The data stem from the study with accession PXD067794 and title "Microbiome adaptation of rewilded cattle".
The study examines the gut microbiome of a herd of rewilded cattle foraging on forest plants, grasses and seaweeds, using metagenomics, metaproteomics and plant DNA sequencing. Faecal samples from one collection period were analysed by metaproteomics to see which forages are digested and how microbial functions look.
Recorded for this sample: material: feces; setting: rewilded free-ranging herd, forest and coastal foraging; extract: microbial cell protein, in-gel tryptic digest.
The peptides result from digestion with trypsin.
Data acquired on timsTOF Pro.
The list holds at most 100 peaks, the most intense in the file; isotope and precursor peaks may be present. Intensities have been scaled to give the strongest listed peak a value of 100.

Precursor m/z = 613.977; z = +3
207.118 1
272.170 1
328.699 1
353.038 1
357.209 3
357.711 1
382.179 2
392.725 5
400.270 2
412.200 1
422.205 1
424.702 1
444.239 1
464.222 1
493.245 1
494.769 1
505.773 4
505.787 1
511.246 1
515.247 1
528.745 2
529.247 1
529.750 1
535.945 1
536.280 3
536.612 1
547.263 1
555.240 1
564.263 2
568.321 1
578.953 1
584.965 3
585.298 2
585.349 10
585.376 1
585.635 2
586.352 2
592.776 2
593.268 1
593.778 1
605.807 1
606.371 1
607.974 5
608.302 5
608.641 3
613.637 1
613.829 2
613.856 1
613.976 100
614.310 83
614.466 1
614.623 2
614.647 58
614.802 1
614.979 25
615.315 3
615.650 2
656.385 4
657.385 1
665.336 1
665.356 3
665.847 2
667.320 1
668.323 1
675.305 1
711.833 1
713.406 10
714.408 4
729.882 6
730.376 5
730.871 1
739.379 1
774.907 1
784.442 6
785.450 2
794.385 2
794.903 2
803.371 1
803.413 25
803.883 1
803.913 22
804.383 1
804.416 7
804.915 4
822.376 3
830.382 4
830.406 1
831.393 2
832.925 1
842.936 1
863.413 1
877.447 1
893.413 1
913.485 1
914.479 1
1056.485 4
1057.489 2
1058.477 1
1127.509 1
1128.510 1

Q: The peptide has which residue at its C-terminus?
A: R (arginine).

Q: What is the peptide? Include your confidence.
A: SFFERYPEAGAGQKPR
Confidence: secure, 99%

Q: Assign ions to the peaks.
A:
272.170 → y2
328.699 → y6++
357.209 → y7++
357.711 → y7++ iso1
382.179 → b3
392.725 → y8++
400.270 → y3
464.222 → b7++
505.773 → y10++
528.745 → b8++
529.247 → b8++ iso1
529.750 → b8++ iso2
535.945 → y14+++
564.263 → b9++
568.321 → y5-NH3
584.965 → y15+++
585.298 → y15+++ iso1
585.349 → y5
585.635 → y15+++ iso2
586.352 → y5 iso1
592.776 → b10++
607.974 → p-H2O+++
613.976 → p+++
614.310 → p+++ iso1
614.647 → p+++ iso2
614.979 → p+++ iso3
656.385 → y6
657.385 → y6 iso1
665.356 → y12++
667.320 → b5
711.833 → b13-H2O++
713.406 → y7
714.408 → y7 iso1
729.882 → y13++
784.442 → y8
785.450 → y8 iso1
794.903 → y14-NH3++
803.413 → y14++
803.913 → y14++ iso1
804.416 → y14++ iso2
804.915 → y14++ iso3
830.382 → b6
831.393 → b6 iso1
913.485 → y9
1056.485 → b8
1057.489 → b8 iso1
1127.509 → b9
1128.510 → b9 iso1